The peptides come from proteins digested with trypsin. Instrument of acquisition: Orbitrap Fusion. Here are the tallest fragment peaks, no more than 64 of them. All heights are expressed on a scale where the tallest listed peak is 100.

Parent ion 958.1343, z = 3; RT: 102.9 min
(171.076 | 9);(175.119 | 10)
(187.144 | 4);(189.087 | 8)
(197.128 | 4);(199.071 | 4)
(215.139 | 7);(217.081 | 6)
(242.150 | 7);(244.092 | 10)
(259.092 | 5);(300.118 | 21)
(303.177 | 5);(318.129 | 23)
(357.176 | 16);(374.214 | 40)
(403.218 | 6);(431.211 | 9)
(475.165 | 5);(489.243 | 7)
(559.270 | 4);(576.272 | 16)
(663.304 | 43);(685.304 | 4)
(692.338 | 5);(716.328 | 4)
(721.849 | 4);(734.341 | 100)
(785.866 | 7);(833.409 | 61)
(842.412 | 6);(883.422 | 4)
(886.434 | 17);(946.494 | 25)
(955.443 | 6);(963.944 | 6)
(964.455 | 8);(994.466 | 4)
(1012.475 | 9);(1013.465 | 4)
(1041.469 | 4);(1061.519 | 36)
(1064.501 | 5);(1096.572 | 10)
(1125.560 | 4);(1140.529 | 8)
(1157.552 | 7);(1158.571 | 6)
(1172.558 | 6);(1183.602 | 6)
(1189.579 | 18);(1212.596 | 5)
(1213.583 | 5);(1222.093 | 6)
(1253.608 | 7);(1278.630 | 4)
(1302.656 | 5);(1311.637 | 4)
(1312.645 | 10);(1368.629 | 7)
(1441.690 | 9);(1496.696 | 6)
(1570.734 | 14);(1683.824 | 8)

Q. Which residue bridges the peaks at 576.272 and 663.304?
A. Observed 87.032, residue mass 87.032, matched to serine (S).

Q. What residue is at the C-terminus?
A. The residue is arginine (R).

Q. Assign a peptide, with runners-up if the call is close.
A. TSEIQGNRPLSEEELQDLVASSDAGAR
P(correct): 99%

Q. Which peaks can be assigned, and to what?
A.
m/z 171.076: b2-18
m/z 175.119: y1
m/z 189.087: b2
m/z 199.071: int(SE-18)
m/z 217.081: int(SE)
m/z 242.150: int(IQ)
m/z 244.092: int(QD)
m/z 259.092: int(EE)
m/z 300.118: b3-18
m/z 303.177: y3
m/z 318.129: b3
m/z 357.176: int(LQD)
m/z 374.214: y4
m/z 403.218: a4
m/z 431.211: b4
m/z 475.165: int(SEEE)
m/z 489.243: y5
m/z 559.270: b5
m/z 576.272: y6
m/z 663.304: y7
m/z 685.304: int(PLSEEE)
m/z 716.328: y8-18
m/z 734.341: y8
m/z 785.866: b14(2+)
m/z 833.409: y9
m/z 842.412: b15(2+)
m/z 886.434: b8
m/z 946.494: y10
m/z 955.443: b17-17(2+)
m/z 1061.519: y11
m/z 1096.572: b10
m/z 1172.558: y12-17
m/z 1183.602: b11
m/z 1189.579: y12
m/z 1212.596: y23-18(2+)
m/z 1302.656: y13
m/z 1312.645: b12
m/z 1441.690: b13
m/z 1570.734: b14
m/z 1683.824: b15

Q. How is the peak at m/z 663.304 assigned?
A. m/z 663.304 is identified as y7, representing the last 7 residues (SSDAGAR), charge 1+.

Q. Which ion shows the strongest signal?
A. Ion y8 is the peak at m/z 734.341: the last 8 residues (ASSDAGAR), charge 1+.